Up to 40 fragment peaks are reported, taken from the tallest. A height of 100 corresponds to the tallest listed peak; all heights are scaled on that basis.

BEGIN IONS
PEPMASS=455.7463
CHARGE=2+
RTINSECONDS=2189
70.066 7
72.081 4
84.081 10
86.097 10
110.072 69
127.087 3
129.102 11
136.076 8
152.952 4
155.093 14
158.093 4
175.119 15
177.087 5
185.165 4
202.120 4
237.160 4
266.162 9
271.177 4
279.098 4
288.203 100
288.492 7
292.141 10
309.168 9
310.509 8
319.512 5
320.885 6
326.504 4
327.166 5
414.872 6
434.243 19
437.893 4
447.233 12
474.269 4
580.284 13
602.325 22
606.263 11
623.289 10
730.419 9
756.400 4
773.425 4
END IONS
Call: HK[Carbamyl]QADIR (85%); else something else (15%)
Theoretical neutral mass: 909.4781 Da
Precursor error: -0.0 ppm
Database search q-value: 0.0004
Source protein: Propionyl-CoA carboxylase alpha chain, mitochondrial (PCCA, P05165)
Location: 384-390
Protein's organism: Homo sapiens
Order not shown by the fragments: A4-D5
Assigned peaks:
288.203	y2
110.072	H immonium
602.325	y5
175.119	y1
447.233	parent-17^2
606.263	b5-17
292.141	b2-17
623.289	b5
86.097	L/I immonium
309.168	b2
271.177	y2-17
158.093	y1-17
474.269	y4
773.425	y6
756.400	y6-17

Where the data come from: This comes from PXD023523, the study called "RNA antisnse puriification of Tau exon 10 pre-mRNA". The sample comes from Homo sapiens. The enzyme used for digestion was trypsin. Fragmentation: HCD; instrument: Q Exactive HF.